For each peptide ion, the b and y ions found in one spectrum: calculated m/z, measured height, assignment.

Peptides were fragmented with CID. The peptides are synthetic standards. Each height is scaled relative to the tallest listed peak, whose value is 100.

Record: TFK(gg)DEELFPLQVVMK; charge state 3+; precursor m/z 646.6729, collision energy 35
[814.486, 100%] = y(7)
[407.746, 77%] = y(7)++
[562.767, 46%] = b(8)++
[481.281, 39%] = y(8)++
[1124.526, 21%] = b(8)
[977.457, 18%] = b(7)
[489.232, 15%] = b(7)++
[961.554, 12%] = y(8)
[845.448, 11%] = y(13)++
[604.349, 9%] = y(5)
[717.433, 9%] = y(6)
[830.933, 6%] = b(13)++
[611.293, 5%] = b(9)++
[864.373, 5%] = b(6)
[896.453, 5%] = b(14)++
[476.290, 4%] = y(4)
[491.261, 4%] = b(3)
[537.823, 4%] = y(9)++
[735.331, 4%] = b(5)
[781.398, 4%] = b(12)++
[249.123, 3%] = b(2)
[278.153, 3%] = y(2)
[602.344, 3%] = y(10)++
[606.288, 3%] = b(4)
[359.220, 2%] = y(6)++
[377.222, 2%] = y(3)
[667.835, 2%] = b(10)++
[731.864, 2%] = b(11)++
[432.690, 1%] = b(6)++
[724.379, 1%] = y(12)++

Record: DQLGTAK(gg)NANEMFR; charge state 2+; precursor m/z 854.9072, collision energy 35
[881.393, 100%] = y(7)
[797.394, 75%] = y(13)++
[1123.531, 66%] = y(8)
[733.364, 62%] = y(12)++
[676.822, 48%] = y(11)++
[1352.638, 47%] = y(11)
[696.313, 44%] = y(5)
[1194.568, 44%] = y(9)
[828.421, 42%] = b(7)
[767.350, 39%] = y(6)
[453.228, 38%] = y(3)
[582.270, 24%] = y(4)
[1295.616, 19%] = y(10)
[322.187, 17%] = y(2)
[1013.501, 14%] = b(9)
[648.312, 13%] = y(10)++
[586.283, 12%] = b(6)
[357.177, 10%] = b(3)
[1256.587, 10%] = b(11)
[942.464, 9%] = b(8)
[597.788, 8%] = y(9)++
[1534.695, 8%] = b(13)
[515.246, 7%] = b(5)
[1127.544, 7%] = b(10)
[1387.627, 7%] = b(12)
[1465.722, 7%] = y(12)
[244.093, 6%] = b(2)
[471.736, 6%] = b(8)++
[562.269, 6%] = y(8)++
[414.198, 4%] = b(4)
[564.276, 3%] = b(10)++

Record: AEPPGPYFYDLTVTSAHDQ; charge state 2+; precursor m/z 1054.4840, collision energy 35
[954.444, 100%] = y(17)++
[1022.462, 2%] = b(9)
[658.279, 1%] = y(6)
[923.936, 1%] = b(17)++
[981.449, 1%] = b(18)++
[1250.573, 1%] = b(11)

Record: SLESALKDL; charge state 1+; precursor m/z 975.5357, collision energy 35
[844.441, 100%] = b(8)
[488.235, 33%] = b(5)
[601.319, 29%] = b(6)
[375.224, 21%] = y(3)
[646.377, 20%] = y(6)
[775.420, 8%] = y(7)
[729.414, 7%] = b(7)
[559.345, 5%] = y(5)
[330.166, 3%] = b(3)
[417.198, 1%] = b(4)

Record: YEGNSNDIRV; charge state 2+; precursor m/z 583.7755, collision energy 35
[874.438, 100%] = y(8)
[387.271, 50%] = y(3)
[293.113, 42%] = b(2)
[525.236, 28%] = b(9)++
[780.279, 27%] = b(7)
[703.373, 20%] = y(6)
[274.187, 19%] = y(2)
[502.298, 14%] = y(4)
[616.341, 13%] = y(5)
[464.178, 8%] = b(4)
[817.416, 7%] = y(7)
[350.135, 5%] = b(3)
[1003.480, 4%] = y(9)
[551.210, 3%] = b(5)
[893.364, 3%] = b(8)
[437.723, 1%] = y(8)++

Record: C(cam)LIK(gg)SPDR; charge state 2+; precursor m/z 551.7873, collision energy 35
[716.376, 100%] = b(5)
[474.231, 92%] = y(4)
[387.206, 78%] = b(3)
[829.453, 68%] = y(6)
[274.122, 37%] = b(2)
[629.344, 33%] = b(4)
[415.230, 30%] = y(6)++
[358.692, 10%] = b(5)++
[175.119, 9%] = y(1)
[358.688, 9%] = y(5)++
[928.456, 8%] = b(7)
[471.772, 6%] = y(7)++
[464.731, 3%] = b(7)++
[315.176, 2%] = b(4)++
[290.146, 1%] = y(2)
[407.218, 1%] = b(6)++

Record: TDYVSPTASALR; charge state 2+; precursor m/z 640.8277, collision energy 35
[802.442, 100%] = y(8)
[715.410, 64%] = y(7)
[479.214, 31%] = b(4)
[380.145, 29%] = b(3)
[566.246, 28%] = b(5)
[901.510, 27%] = y(9)
[532.790, 25%] = y(10)++
[451.259, 11%] = y(9)++
[1064.573, 9%] = y(10)
[446.272, 5%] = y(4)
[835.383, 4%] = b(8)
[217.082, 3%] = b(2)
[359.240, 2%] = y(3)
[401.725, 2%] = y(8)++
[618.357, 2%] = y(6)
[922.415, 2%] = b(9)
[1106.536, 2%] = b(11)
[517.309, 1%] = y(5)

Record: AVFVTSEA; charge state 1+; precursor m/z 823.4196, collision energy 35
[734.372, 100%] = b(7)
[518.297, 28%] = b(5)
[605.329, 26%] = b(6)
[653.314, 15%] = y(6)
[417.250, 14%] = b(4)
[506.246, 12%] = y(5)
[318.181, 7%] = b(3)
[407.177, 5%] = y(4)

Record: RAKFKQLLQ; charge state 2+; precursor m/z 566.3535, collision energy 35
[493.319, 100%] = b(8)++
[436.777, 10%] = b(7)++
[985.631, 8%] = b(8)
[872.547, 7%] = b(7)
[631.404, 6%] = b(5)
[759.462, 5%] = b(6)
[260.160, 4%] = y(2)
[501.303, 4%] = y(4)
[503.309, 3%] = b(4)
[356.240, 2%] = b(3)
[373.245, 2%] = y(3)
[380.235, 2%] = b(6)++
[316.206, 1%] = b(5)++
[629.398, 1%] = y(5)
[776.466, 1%] = y(6)

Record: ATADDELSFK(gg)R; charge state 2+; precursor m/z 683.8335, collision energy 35
[651.357, 100%] = y(4)
[597.791, 53%] = y(9)++
[764.441, 40%] = y(5)
[564.325, 39%] = y(3)
[417.257, 27%] = y(2)
[893.484, 20%] = y(6)
[1008.511, 17%] = y(7)
[648.315, 14%] = y(10)++
[562.273, 13%] = y(8)++
[1123.538, 13%] = y(8)
[716.310, 11%] = b(7)
[1192.548, 10%] = b(10)
[474.183, 8%] = b(5)
[603.226, 8%] = b(6)
[1194.575, 8%] = y(9)
[504.759, 7%] = y(7)++
[359.156, 5%] = b(4)
[803.342, 5%] = b(8)
[950.410, 3%] = b(9)
[382.724, 1%] = y(5)++
[447.246, 1%] = y(6)++

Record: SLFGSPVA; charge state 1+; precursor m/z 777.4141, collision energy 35
[286.176, 100%] = y(3)
[688.366, 88%] = b(7)
[577.298, 70%] = y(6)
[492.245, 67%] = b(5)
[430.230, 17%] = y(5)
[373.208, 12%] = y(4)
[589.298, 10%] = b(6)
[348.192, 2%] = b(3)
[405.213, 2%] = b(4)
[690.382, 2%] = y(7)

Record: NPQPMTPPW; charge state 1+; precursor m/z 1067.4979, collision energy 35
[728.344, 100%] = y(6)
[669.302, 91%] = b(6)
[399.203, 89%] = y(3)
[953.455, 22%] = y(8)
[856.402, 21%] = y(7)
[500.250, 14%] = y(4)
[568.255, 12%] = b(5)
[340.162, 8%] = b(3)
[863.408, 8%] = b(8)
[766.355, 4%] = b(7)
[302.150, 3%] = y(2)
[437.214, 2%] = b(4)

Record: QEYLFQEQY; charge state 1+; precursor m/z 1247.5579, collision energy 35
[1066.484, 100%] = b(8)
[938.425, 77%] = b(7)
[809.383, 60%] = b(6)
[714.309, 51%] = y(5)
[990.457, 51%] = y(7)
[681.324, 40%] = b(5)
[567.241, 29%] = y(4)
[827.393, 29%] = y(6)
[421.172, 11%] = b(3)
[534.256, 7%] = b(4)
[439.182, 5%] = y(3)
[1119.499, 3%] = y(8)

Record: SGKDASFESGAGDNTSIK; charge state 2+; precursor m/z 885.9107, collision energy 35
[949.458, 100%] = y(10)
[1312.602, 58%] = y(13)
[862.427, 57%] = y(9)
[1078.501, 57%] = y(11)
[1225.570, 53%] = y(12)
[822.363, 46%] = b(8)
[1383.639, 44%] = y(14)
[1209.502, 43%] = b(13)
[734.368, 42%] = y(7)
[1498.666, 37%] = y(15)
[562.320, 35%] = y(5)
[1037.453, 29%] = b(11)
[813.884, 26%] = y(16)++
[805.405, 22%] = y(8)
[459.220, 21%] = b(5)
[693.320, 20%] = b(7)
[909.395, 19%] = b(9)
[388.183, 18%] = b(4)
[546.252, 18%] = b(6)
[1624.708, 12%] = b(17)
[966.416, 11%] = b(10)
[677.346, 8%] = y(6)
[812.858, 8%] = b(17)++
[1094.475, 8%] = b(12)
[842.395, 7%] = y(17)++
[1323.545, 7%] = b(14)
[347.229, 5%] = y(3)
[448.277, 5%] = y(4)
[756.316, 5%] = b(16)++
[1511.625, 5%] = b(16)
[1424.592, 4%] = b(15)
[749.836, 3%] = y(15)++
[455.201, 2%] = b(9)++
[483.712, 2%] = b(10)++
[692.323, 2%] = y(14)++
[712.800, 2%] = b(15)++
[431.717, 1%] = y(9)++
[475.233, 1%] = y(10)++
[547.741, 1%] = b(12)++
[605.255, 1%] = b(13)++